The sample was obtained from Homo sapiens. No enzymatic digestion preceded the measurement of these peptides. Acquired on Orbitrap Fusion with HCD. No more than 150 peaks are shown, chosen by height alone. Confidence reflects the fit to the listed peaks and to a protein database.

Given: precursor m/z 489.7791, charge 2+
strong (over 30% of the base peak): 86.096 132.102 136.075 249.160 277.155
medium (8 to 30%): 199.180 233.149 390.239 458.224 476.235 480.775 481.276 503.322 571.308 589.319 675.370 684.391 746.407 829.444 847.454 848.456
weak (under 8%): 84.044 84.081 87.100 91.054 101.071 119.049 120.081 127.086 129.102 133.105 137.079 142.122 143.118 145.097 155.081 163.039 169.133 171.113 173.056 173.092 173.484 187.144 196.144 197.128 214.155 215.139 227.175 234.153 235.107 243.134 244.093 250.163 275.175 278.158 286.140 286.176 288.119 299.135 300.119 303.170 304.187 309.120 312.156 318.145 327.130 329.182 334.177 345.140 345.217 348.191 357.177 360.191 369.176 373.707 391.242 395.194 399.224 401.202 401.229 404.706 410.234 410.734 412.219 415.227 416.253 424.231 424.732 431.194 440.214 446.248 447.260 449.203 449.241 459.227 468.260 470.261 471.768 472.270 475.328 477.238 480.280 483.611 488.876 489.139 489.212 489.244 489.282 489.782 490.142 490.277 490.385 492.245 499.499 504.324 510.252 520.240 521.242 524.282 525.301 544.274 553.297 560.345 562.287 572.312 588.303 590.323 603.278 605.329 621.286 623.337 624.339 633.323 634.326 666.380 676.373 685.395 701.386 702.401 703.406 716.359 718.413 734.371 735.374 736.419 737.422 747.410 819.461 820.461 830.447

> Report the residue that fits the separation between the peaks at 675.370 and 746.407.
For a gap of 71.037, the match is alanine (A), with residue mass 71.037.

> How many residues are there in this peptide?
Length: 9 residues.

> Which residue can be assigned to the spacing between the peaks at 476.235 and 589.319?
Taking the difference yields 113.084, in agreement with leucine or isoleucine (L/I), residue mass 113.084.

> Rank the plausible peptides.
  YLIIGDATL	99%

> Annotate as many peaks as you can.
86.10 [imm. L/I] | 87.10 [imm. L/I M+1] | 132.10 [y1] | 133.11 [y1 M+1] | 136.08 [imm. Y] | 137.08 [imm. Y M+1] | 143.12 [int(IG-CO)] | 145.10 [int(AT-CO)] | 155.08 [int(AT-H2O)] | 171.11 [int(IG)] | 173.06 [int(GD)] | 173.09 [int(AT)] | 199.18 [int(LI-CO)] | 215.14 [y2-H2O] | 227.18 [int(LI)] | 233.15 [y2] | 234.15 [y2 M+1] | 244.09 [int(GDA)] | 249.16 [a2] | 250.16 [a2 M+1] | 277.16 [b2] | 278.16 [b2 M+1] | 286.14 [int(IGD)] | 286.18 [y3-H2O] | 288.12 [int(DAT)] | 304.19 [y3] | 345.14 [int(GDAT)] | 357.18 [int(IGDA)] | 390.24 [b3] | 391.24 [b3 M+1] | 399.22 [int(IIGD)] | 401.20 [y4-H2O] | 458.22 [y5-H2O] | 459.23 [y5-H2O M+1] | 475.33 [a4] | 476.24 [y5] | 477.24 [y5 M+1] | 480.78 [precursor-H2O++] | 481.28 [precursor-H2O++ M+1] | 489.78 [precursor++] | 503.32 [b4] | 504.32 [b4 M+1] | 560.35 [b5] | 571.31 [y6-H2O] | 572.31 [y6-H2O M+1] | 589.32 [y6] | 590.32 [y6 M+1] | 675.37 [b6] | 676.37 [b6 M+1] | 684.39 [y7-H2O] | 685.40 [y7-H2O M+1] | 702.40 [y7] | 703.41 [y7 M+1] | 718.41 [a7] | 746.41 [b7] | 747.41 [b7 M+1] | 819.46 [a8] | 820.46 [a8 M+1] | 829.44 [b8-H2O] | 830.45 [b8-H2O M+1] | 847.45 [b8] | 848.46 [b8 M+1]